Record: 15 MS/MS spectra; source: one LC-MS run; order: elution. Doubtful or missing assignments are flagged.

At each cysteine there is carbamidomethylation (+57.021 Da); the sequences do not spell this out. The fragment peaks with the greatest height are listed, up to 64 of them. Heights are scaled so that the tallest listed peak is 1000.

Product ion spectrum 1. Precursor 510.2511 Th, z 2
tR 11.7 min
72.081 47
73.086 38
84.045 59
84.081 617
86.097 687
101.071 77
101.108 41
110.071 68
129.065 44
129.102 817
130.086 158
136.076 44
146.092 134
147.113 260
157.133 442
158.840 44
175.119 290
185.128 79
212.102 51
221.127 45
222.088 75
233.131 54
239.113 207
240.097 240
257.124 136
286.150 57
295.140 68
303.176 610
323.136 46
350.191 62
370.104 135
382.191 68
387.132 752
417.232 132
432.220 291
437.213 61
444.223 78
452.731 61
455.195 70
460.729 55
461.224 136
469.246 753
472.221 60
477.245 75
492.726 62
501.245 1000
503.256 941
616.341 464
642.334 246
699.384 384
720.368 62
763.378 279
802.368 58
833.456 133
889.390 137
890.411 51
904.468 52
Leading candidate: QQM[+15.9949]IAEQR, firm
Formula: C40H70N14O15S | Intensity explained: 56%
Ion assignments:
m/z 501.245: parent-H2O++
m/z 503.256: y4
m/z 387.132: b3-NH3
m/z 86.097: imm L/I
m/z 303.176: y2
m/z 616.341: y5
m/z 157.133: int(IA-CO)
m/z 432.220: y3
m/z 175.119: y1
m/z 763.378: y6
m/z 240.097: b2-NH3
m/z 239.113: b2-H2O
m/z 257.124: b2
m/z 185.128: int(IA)
m/z 101.071: a1
m/z 382.191: y6++
m/z 350.191: y6-CH4SO++
m/z 437.213: y7-H2O++
m/z 84.045: imm E-H2O
m/z 286.150: y2-NH3

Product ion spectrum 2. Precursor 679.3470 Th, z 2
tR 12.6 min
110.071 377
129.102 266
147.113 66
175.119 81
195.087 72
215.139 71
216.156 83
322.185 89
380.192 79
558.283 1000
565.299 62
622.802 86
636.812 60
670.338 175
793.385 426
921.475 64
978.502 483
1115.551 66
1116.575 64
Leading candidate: IEHGKGEMTVTR, firm
Formula: C56H96N18O19S | Intensity explained: 83%
Ion assignments:
m/z 558.283: y10++
m/z 978.502: y9
m/z 793.385: y7
m/z 110.071: imm H
m/z 670.338: parent-H2O++
m/z 622.802: y11++
m/z 175.119: y1
m/z 380.192: b3
m/z 195.087: int(HG)
m/z 215.139: a2
m/z 1115.551: y10
m/z 921.475: y8
m/z 565.299: b5

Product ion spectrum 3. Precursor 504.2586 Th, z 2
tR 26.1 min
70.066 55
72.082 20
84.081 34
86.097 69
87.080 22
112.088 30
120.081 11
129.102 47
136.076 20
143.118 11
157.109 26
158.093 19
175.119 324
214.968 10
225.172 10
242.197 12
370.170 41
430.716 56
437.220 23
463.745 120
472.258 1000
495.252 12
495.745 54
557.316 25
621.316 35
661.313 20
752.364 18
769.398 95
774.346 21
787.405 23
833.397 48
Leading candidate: RLM[+15.9949]GFPDR, good
Formula: C43H70N14O12S | Intensity explained: 81%
Ion assignments:
m/z 472.258: parent-CH4SO++
m/z 175.119: y1
m/z 769.398: b7-CH4SO
m/z 86.097: imm L/I
m/z 70.066: imm P
m/z 495.745: parent-NH3++
m/z 833.397: b7
m/z 370.170: y3-NH3
m/z 621.316: b5
m/z 112.088: imm R-NH3
m/z 157.109: y1-H2O
m/z 557.316: b5-CH4SO
m/z 787.405: y7-CH4SO
m/z 158.093: y1-NH3
m/z 242.197: a2
m/z 495.252: parent-H2O++
m/z 120.081: imm F

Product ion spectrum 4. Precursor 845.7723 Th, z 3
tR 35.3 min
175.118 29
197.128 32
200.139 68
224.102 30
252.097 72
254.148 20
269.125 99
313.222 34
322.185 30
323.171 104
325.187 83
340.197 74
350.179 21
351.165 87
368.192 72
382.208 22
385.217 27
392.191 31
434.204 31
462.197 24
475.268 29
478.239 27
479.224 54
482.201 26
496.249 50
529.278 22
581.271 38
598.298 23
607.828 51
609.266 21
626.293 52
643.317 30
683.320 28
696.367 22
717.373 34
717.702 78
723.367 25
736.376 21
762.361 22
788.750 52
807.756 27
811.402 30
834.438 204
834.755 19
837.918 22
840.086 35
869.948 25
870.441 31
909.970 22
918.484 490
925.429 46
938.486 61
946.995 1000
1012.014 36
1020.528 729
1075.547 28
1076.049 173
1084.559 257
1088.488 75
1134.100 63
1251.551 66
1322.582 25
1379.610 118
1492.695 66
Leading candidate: NGPVQFGPAPVQEHQPRPQPQAR, firm
Formula: C111H171N37O32 | Intensity explained: 80%
Ion assignments:
m/z 946.995: y17++
m/z 1020.528: y18++
m/z 918.484: y16++
m/z 1084.559: y19++
m/z 834.438: y14++
m/z 1076.049: y19-NH3++
m/z 323.171: int(PQP)
m/z 269.125: b3
m/z 351.165: b4-NH3
m/z 325.187: int(PVQ)
m/z 340.197: a4
m/z 252.097: b3-NH3
m/z 368.192: b4
m/z 1134.100: y20++
m/z 938.486: y17-NH3++
m/z 479.224: b5-NH3
m/z 788.750: y21+++
m/z 626.293: b6-NH3
m/z 607.828: y10++
m/z 496.249: b5
m/z 1012.014: y18-NH3++
m/z 840.086: parent-NH3+++
m/z 197.128: int(PV)
m/z 643.317: b6
m/z 175.118: y1
m/z 475.268: y8++
m/z 683.320: b7-NH3
m/z 1075.547: y19-H2O++
m/z 807.756: y22+++
m/z 478.239: b5-H2O
m/z 869.948: y15++
m/z 382.208: int(GPVQ)
m/z 529.278: int(PVQFG)
m/z 909.970: y16-NH3++
m/z 736.376: y12++
m/z 350.179: b4-H2O
m/z 254.148: int(GPV)
Apparently also in the isolation window: AKIGAYYYETNAEAK (2+, m/z 846.41): b2 200.139, b3 313.222, y7 762.361, y8 925.429, y9 1088.488, y10 1251.551, y11 1322.582, y12 1379.610, y13 1492.695

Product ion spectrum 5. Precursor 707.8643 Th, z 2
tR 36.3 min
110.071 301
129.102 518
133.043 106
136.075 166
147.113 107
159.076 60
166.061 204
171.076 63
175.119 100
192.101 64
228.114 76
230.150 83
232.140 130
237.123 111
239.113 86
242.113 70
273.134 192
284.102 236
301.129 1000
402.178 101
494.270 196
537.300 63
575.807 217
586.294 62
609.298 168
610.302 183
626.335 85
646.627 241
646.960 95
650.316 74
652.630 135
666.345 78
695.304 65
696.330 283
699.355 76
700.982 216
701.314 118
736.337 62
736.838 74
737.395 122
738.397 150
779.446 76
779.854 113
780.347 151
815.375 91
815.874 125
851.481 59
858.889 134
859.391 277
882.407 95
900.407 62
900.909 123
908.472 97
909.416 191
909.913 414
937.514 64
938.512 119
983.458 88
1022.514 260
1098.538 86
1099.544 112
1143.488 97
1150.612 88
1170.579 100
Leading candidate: YTKNELEFSGVK, good
Formula: C64H99N15O21 | Intensity explained: 20%
Ion assignments:
m/z 129.102: y1-H2O
m/z 1022.514: y9
m/z 575.807: y10++
m/z 136.075: imm Y
m/z 237.123: a2
m/z 147.113: y1
m/z 908.472: y8
m/z 1150.612: y10
m/z 626.335: y11++
m/z 666.345: y6
m/z 699.355: parent-NH3++
m/z 537.300: y5
Apparently also in the isolation window: TGICTWPDEAHK (2+, m/z 707.83): b2 159.076, y6 696.330, y7 882.407, y8 983.458, y9 1143.488

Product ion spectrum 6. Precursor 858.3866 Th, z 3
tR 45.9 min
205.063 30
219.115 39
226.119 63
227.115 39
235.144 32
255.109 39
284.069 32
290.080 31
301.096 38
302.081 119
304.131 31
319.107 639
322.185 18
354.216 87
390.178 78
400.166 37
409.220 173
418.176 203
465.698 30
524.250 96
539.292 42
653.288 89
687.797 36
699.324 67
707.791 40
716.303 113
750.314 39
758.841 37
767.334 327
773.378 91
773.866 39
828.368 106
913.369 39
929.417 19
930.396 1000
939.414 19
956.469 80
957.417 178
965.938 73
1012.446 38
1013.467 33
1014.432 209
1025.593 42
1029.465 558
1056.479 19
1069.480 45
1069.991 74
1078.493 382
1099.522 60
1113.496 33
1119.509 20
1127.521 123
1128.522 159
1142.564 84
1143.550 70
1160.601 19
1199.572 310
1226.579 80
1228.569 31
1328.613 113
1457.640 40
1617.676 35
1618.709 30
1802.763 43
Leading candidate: NGM[+15.9949]VPQKGQCEEGLVYNEDSFR, firm
Formula: C107H165N31O39S2 | Intensity explained: 79%
Ion assignments:
m/z 930.396: y7
m/z 319.107: b3
m/z 1029.465: y8
m/z 1078.493: y18++
m/z 767.334: y6
m/z 1199.572: y10
m/z 418.176: b4
m/z 957.417: y16-NH3++
m/z 409.220: y3
m/z 302.081: b3-NH3
m/z 716.303: b13++
m/z 1328.613: y11
m/z 524.250: y4
m/z 653.288: y5
m/z 354.216: int(PQK)
m/z 1142.564: y9
m/z 956.469: b9
m/z 1069.991: y18-NH3++
m/z 965.938: y16++
m/z 699.324: int(PQKGQC)
m/z 226.119: int(PQ)
m/z 1069.480: y18-H2O++
m/z 1802.763: y15
m/z 539.292: int(PQKGQ)
m/z 707.791: b13-NH3++
m/z 1457.640: y12
m/z 913.369: y7-NH3
m/z 750.314: y6-NH3
m/z 255.109: b3-CH4SO
m/z 1012.446: y8-NH3
m/z 301.096: b3-H2O
m/z 400.166: b4-H2O
m/z 687.797: b12++
m/z 1617.676: y13
m/z 290.080: int(CE)
m/z 304.131: int(GM[+15.9949]V)
m/z 465.698: y7++
m/z 205.063: int(GM[+15.9949])
m/z 1119.509: y19-NH3++
m/z 322.185: y2

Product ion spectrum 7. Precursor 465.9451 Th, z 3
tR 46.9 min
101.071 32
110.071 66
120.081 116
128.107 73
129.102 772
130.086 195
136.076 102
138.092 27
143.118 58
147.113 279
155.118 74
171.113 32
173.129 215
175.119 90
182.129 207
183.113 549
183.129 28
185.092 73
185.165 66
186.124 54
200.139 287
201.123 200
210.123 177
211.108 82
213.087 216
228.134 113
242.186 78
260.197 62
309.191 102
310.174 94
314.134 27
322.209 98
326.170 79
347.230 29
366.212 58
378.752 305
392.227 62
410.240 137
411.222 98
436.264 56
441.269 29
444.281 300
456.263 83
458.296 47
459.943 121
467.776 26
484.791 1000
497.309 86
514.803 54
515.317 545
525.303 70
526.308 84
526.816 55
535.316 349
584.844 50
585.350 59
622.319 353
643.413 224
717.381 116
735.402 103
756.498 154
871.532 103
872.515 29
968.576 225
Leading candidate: QVVTPDLKAPSLK, firm
Formula: C63H110N16O19 | Intensity explained: 84%
Ion assignments:
m/z 484.791: y9++
m/z 129.102: y1-H2O
m/z 183.113: int(VT-H2O)
m/z 515.317: y5
m/z 622.319: b6-H2O
m/z 535.316: y10++
m/z 378.752: y7++
m/z 444.281: y4
m/z 200.139: a2
m/z 147.113: y1
m/z 968.576: y9
m/z 643.413: y6
m/z 213.087: int(PD)
m/z 173.129: int(VT-CO)
m/z 201.123: int(VT)
m/z 130.086: y1-NH3
m/z 210.123: b2-H2O
m/z 756.498: y7
m/z 410.240: b4-H2O
m/z 459.943: parent-H2O+++
m/z 228.134: b2
m/z 735.402: b7-H2O
m/z 871.532: y8
m/z 309.191: b3-H2O
m/z 322.209: y6++
m/z 411.222: b4-NH3
m/z 310.174: b3-NH3
m/z 497.309: y5-H2O
m/z 526.308: y10-H2O++
m/z 211.108: b2-NH3
m/z 326.170: int(PDL)
m/z 242.186: y2-H2O
m/z 185.092: int(PS)
m/z 525.303: b5
m/z 260.197: y2
m/z 585.350: y11++ M+1
m/z 436.264: y8++
m/z 584.844: y11++
m/z 101.071: a1
m/z 347.230: y3
m/z 314.134: int(TPD)
m/z 467.776: b9-H2O++

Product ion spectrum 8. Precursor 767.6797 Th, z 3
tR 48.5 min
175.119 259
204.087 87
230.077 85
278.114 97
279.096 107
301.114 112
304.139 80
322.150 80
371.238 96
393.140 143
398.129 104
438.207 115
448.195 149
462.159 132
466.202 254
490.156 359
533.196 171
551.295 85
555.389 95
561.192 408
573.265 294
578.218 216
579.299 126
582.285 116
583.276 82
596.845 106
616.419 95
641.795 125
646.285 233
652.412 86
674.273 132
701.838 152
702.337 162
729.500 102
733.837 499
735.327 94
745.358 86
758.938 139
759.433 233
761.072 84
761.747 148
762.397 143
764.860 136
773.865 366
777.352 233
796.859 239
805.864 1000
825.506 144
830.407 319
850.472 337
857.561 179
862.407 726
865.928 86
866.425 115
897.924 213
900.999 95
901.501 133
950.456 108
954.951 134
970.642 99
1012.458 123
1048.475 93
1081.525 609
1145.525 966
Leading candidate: GGYDNALGSPSHPGMM[+15.9949]GGPMPVR, tentative / GGYDNALGSPSHPGM[+15.9949]MGGPMPVR, speculative / GGYDNALGSPSHPGMMGGPM[+15.9949]PVR, speculative
The fragments leave the site open.
Ion assignments (best match):
m/z 805.864: y16++
m/z 1145.525: y11
m/z 862.407: y17++
m/z 1081.525: y11-CH4SO
m/z 733.837: y14++
m/z 561.192: b6-NH3
m/z 773.865: y16-CH4SO++
m/z 490.156: b5-NH3
m/z 830.407: y17-CH4SO++
m/z 573.265: y11++
m/z 175.119: y1
m/z 796.859: y16-H2O++
m/z 777.352: y15++
m/z 578.218: b6
m/z 897.924: y18++
m/z 702.337: y14-CH4SO++ M+1
m/z 701.838: y14-CH4SO++
m/z 393.140: b4
m/z 954.951: y19++
m/z 674.273: b7-NH3
m/z 641.795: y12++
m/z 1012.458: y20++
m/z 866.425: y18-CH4SO++ M+1
m/z 301.114: int(DNA)
m/z 279.096: int(YD)
m/z 278.114: b3
m/z 371.238: y3
m/z 1048.475: y10
m/z 745.358: y15-CH4SO++
m/z 865.928: y18-CH4SO++
m/z 230.077: int(DN)
m/z 322.150: int(PSH)
m/z 304.139: int(PSH-H2O)

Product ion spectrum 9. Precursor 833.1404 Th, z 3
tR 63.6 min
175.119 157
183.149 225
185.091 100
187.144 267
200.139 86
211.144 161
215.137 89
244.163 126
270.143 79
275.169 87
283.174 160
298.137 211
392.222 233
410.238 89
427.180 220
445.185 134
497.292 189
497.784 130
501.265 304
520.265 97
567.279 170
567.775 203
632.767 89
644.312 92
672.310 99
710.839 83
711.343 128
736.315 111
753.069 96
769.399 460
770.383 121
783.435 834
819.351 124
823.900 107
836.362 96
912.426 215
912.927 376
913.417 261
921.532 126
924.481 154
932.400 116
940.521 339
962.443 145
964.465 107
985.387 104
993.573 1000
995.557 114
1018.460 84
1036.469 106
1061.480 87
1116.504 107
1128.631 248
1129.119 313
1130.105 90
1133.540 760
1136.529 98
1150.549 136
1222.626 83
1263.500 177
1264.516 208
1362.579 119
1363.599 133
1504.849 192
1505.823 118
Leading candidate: KIPALQAAGALGQDGLPLPGKPEQK, tentative
Ion assignments:
m/z 993.573: y9
m/z 783.435: y7
m/z 501.265: y4
m/z 1128.631: y23++
m/z 392.222: y7++
m/z 1504.849: b16
m/z 497.292: y9++
m/z 283.174: int(PGK)
m/z 410.238: int(PALQ)
m/z 275.169: y2

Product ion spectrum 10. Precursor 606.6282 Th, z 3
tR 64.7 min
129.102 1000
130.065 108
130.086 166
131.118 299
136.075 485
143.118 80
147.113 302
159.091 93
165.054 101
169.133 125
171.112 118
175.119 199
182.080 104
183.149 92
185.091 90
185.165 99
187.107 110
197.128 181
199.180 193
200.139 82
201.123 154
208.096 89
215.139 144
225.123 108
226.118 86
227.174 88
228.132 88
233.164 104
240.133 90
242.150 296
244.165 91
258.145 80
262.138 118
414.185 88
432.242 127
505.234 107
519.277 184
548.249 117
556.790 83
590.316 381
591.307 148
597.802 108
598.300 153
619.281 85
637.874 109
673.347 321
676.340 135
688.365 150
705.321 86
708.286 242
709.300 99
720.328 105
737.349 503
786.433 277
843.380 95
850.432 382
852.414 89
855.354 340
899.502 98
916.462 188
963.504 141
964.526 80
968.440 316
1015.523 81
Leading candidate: GHQGPCAFLIM[+15.9949]ASGLDK, firm
Formula: C78H124N22O24S2 | Intensity explained: 48%
Ion assignments:
m/z 129.102: y1-H2O
m/z 737.349: y7
m/z 850.432: y8
m/z 590.316: y6
m/z 855.354: b8
m/z 673.347: y7-CH4SO
m/z 968.440: b9
m/z 147.113: y1
m/z 786.433: y8-CH4SO
m/z 708.286: b7
m/z 519.277: y5
m/z 130.086: y1-NH3
m/z 591.307: y11++
m/z 963.504: y9
m/z 432.242: y4
m/z 262.138: y2
m/z 720.328: y7-NH3
m/z 240.133: int(SGL-H2O)
m/z 258.145: int(SGL)

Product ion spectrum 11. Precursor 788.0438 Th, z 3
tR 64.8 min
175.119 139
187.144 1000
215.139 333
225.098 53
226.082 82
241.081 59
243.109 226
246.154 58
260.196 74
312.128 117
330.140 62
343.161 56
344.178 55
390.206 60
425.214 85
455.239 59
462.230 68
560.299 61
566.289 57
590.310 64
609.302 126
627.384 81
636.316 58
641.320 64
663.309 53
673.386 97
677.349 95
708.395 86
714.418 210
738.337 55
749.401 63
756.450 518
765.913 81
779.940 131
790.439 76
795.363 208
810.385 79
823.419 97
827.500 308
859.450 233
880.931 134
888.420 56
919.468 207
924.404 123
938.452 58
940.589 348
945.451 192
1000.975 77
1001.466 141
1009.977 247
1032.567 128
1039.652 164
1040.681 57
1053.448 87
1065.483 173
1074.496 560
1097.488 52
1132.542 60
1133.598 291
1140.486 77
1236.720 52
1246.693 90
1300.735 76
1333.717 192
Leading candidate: TLEEEDDDAFKRQFSQYIK, good
Formula: C104H156N26O37 | Intensity explained: 36%
Ion assignments:
m/z 187.144: a2
m/z 1074.496: y17++
m/z 215.139: b2
m/z 1009.977: y16++
m/z 945.451: y15++
m/z 1065.483: y17-H2O++
m/z 1001.466: y16-NH3++
m/z 880.931: y14++
m/z 823.419: y13++
m/z 708.395: y11++
m/z 765.913: y12++
m/z 1000.975: y16-H2O++
m/z 260.196: y2
m/z 344.178: b3
Apparently also in the isolation window: KFNM[+15.9949]VIISPILER (2+, m/z 788.45): y1 175.119, y5 627.384, b5 636.316, y6 714.418, b6 749.401, y7 827.500, y9 1039.652, y11 1300.735

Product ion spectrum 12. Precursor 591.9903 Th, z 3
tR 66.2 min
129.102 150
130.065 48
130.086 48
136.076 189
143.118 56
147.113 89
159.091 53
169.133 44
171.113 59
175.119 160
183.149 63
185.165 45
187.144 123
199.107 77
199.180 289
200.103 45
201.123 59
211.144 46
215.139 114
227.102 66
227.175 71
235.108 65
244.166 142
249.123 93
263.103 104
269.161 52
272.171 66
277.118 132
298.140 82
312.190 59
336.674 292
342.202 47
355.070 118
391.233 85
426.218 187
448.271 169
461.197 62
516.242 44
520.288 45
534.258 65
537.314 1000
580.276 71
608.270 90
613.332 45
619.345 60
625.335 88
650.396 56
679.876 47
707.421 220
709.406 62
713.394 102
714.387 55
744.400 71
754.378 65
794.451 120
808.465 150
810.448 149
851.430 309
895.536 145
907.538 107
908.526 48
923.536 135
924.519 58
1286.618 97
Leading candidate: LTNLRDPIPEAYFPK, firm
Formula: C83H128N20O23 | Intensity explained: 33%
Ion assignments:
m/z 851.430: y7
m/z 136.076: imm Y
m/z 426.218: y7++
m/z 129.102: y1-H2O
m/z 810.448: b7
m/z 895.536: a8
m/z 244.166: y2
m/z 923.536: b8
m/z 187.144: a2
m/z 215.139: b2
m/z 713.394: b6
m/z 608.270: int(PEAYF)
m/z 147.113: y1
m/z 625.335: y5
m/z 391.233: y3
m/z 298.140: int(PEA)
m/z 754.378: y6
m/z 714.387: y12-H2O++
m/z 130.086: y1-NH3
Apparently also in the isolation window: FDLTGIPPAPR (2+, m/z 592.33): y1 175.119, b2 263.103, y2 272.171, b5 534.258, y5 537.314, y6 650.396, y7 707.421, y8 808.465

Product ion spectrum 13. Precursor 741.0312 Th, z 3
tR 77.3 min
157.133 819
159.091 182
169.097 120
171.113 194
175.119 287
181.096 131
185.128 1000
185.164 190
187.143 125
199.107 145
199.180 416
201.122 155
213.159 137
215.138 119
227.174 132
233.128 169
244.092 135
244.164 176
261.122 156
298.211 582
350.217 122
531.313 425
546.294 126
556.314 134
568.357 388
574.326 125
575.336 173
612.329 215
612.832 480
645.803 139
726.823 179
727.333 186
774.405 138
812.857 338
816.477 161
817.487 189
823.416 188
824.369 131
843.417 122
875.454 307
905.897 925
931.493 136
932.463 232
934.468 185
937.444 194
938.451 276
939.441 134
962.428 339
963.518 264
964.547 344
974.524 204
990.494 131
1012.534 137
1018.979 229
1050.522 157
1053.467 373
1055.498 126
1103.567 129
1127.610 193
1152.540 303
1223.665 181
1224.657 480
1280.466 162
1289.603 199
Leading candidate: AIIIWGDYHVDDYEPTSVK, firm
Formula: C103H149N23O32 | Intensity explained: 47%
Ion assignments:
m/z 185.128: b2
m/z 905.897: y15++
m/z 157.133: a2
m/z 298.211: b3
m/z 531.313: y5
m/z 199.180: int(II-CO)
m/z 1053.467: y9
m/z 962.428: y16++
m/z 812.857: y14++
m/z 1152.540: y10
m/z 938.451: y8
m/z 1018.979: y17++
m/z 1289.603: y11
m/z 171.113: int(PT-CO)
m/z 823.416: y7
m/z 159.091: imm W
m/z 726.823: y12++
m/z 199.107: int(PT)
m/z 227.174: int(II)
m/z 181.096: int(PT-H2O)
Apparently also in the isolation window: IHVPLTMESIQVTDLGTNVR (3+, m/z 741.73): y1 175.119, b3 350.217, y5 546.294, y7 774.405, y8 875.454, y9 974.524

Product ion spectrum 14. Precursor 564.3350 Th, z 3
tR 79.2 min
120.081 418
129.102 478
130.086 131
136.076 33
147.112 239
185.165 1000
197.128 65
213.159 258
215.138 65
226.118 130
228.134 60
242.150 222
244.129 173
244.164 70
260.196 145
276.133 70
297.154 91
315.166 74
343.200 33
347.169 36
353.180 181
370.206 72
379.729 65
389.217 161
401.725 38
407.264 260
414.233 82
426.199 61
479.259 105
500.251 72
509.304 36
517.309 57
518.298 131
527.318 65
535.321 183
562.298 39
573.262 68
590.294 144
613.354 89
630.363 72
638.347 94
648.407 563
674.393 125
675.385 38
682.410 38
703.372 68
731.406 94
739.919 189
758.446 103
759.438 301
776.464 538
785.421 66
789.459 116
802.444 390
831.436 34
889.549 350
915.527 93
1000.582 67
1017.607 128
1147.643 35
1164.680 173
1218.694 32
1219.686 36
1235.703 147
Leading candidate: LVDKAFQIQLQFLK, firm
Formula: C81H131N19O20 | Intensity explained: 80%
Ion assignments:
m/z 185.165: a2
m/z 648.407: y5
m/z 776.464: y6
m/z 129.102: y1-H2O
m/z 120.081: imm F
m/z 802.444: b7
m/z 889.549: y7
m/z 759.438: y6-NH3
m/z 407.264: y3
m/z 213.159: b2
m/z 147.112: y1
m/z 242.150: int(QI)
m/z 739.919: y12++
m/z 535.321: y4
m/z 1164.680: y9
m/z 244.129: int(DK)
m/z 389.217: int(FQI)
m/z 1235.703: y10
m/z 260.196: y2
m/z 130.086: y1-NH3
m/z 518.298: y4-NH3
m/z 1017.607: y8
m/z 789.459: y13++
m/z 731.406: y12-NH3++
m/z 915.527: b8
m/z 414.233: int(VDKA)
m/z 315.166: int(DKA)
m/z 370.206: int(QIQ)
m/z 276.133: int(FQ)
m/z 1000.582: y8-NH3
m/z 785.421: b7-NH3
m/z 527.318: b5
m/z 517.309: y4-H2O
m/z 682.410: y11++
m/z 401.725: b7++
m/z 347.169: int(AFQ)
m/z 509.304: y8++
m/z 1147.643: y9-NH3
m/z 343.200: int(VDK)
m/z 1218.694: y10-NH3

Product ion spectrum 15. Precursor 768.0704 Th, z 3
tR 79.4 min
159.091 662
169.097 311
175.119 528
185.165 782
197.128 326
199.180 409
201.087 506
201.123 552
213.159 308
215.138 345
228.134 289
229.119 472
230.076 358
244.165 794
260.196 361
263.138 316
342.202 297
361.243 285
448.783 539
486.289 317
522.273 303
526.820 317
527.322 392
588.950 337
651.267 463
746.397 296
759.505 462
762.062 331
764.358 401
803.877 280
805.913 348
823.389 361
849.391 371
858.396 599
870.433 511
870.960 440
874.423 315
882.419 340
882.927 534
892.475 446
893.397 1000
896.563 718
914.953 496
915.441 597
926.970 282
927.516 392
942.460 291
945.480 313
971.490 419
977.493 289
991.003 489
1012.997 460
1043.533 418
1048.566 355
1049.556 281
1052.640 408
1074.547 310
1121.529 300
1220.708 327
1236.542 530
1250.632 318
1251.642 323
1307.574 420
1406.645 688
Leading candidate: RYSEDLELDDAVHTAILTLK, firm
Formula: C101H164N26O35 | Intensity explained: 33%
Ion assignments:
m/z 893.397: b7
m/z 896.563: y8
m/z 1406.645: b12
m/z 858.396: b15++
m/z 448.783: y8++
m/z 1236.542: b10
m/z 914.953: b16++
m/z 651.267: b5
m/z 759.505: y7
m/z 1012.997: b18-H2O++
m/z 1307.574: b11
m/z 971.490: b17++
m/z 764.358: b6
m/z 849.391: b15-H2O++
m/z 260.196: y2
m/z 762.062: parent-H2O+++
m/z 1121.529: b9
m/z 361.243: y3

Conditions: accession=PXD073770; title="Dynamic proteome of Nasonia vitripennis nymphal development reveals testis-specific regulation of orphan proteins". Species: Nasonia vitripennis. The proteins were cleaved with trypsin. The spectra were recorded on Q Exactive HF.